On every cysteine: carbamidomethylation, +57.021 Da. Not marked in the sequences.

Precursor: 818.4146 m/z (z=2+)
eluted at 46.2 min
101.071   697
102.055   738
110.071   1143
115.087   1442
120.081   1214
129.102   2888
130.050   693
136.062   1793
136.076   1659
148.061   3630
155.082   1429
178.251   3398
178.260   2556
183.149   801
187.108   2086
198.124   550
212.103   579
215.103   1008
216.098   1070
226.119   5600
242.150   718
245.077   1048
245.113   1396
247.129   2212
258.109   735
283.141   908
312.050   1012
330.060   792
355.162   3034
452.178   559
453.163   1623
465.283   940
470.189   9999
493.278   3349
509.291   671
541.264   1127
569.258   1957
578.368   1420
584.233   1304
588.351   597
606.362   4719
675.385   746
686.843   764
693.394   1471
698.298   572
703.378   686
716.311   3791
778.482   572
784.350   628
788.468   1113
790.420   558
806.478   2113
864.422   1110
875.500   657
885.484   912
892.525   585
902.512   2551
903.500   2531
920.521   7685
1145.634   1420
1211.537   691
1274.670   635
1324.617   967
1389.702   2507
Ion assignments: 148.061 = y1+, 247.129 = y2+, 716.311 = y6+, 155.082 = b2+, 226.119 = b3+, 283.141 = b4+, 493.278 = b6+, 606.362 = b7+, 693.394 = b8+, 806.478 = b9+, 920.521 = b10+, 1145.634 = b12+, 1274.670 = b13+, 1389.702 = b14+, 130.050 = y1-H2O+, 698.298 = y6-H2O+, 588.351 = b7-H2O+, 675.385 = b8-H2O+, 788.468 = b9-H2O+, 902.512 = b10-H2O+, 903.500 = b10-NH3+, 198.124 = a3+, 465.283 = a6+, 578.368 = a7+, 778.482 = a9+, 892.525 = a10+, 187.108 = DV-CO internal, 212.103 = NP internal, 215.103 = DV internal, 245.077 = ED internal, 258.109 = QE internal, 355.162 = PQE internal, 470.189 = PQED internal, 569.258 = PQEDV internal, 101.071 = imm(Q), 102.055 = imm(E)
Rank 1: GPAGPILSLNPQEDVE
How sure: 98%
Competing matches: -
Modified residues: none | Theoretical neutral mass: 1634.8152 Da | Bonds covered: 12 of 15 | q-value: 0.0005 | Protein: MKI67 FHA domain-interacting nucleolar phosphoprotein (NIFK, Q9BYG3) | Cleavage: one end was not made by the enzyme | Order not fixed by the main ion series: G1-P2, P5-I6, P11-Q12

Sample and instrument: Source organism: Homo sapiens. Sample details: material: cell lysate affinity pull-down; extract: anti-HA pull-down. Proteins were subjected to digestion with Glu-C. The instrument in this experiment was Orbitrap Fusion Lumos; ions were fragmented by HCD.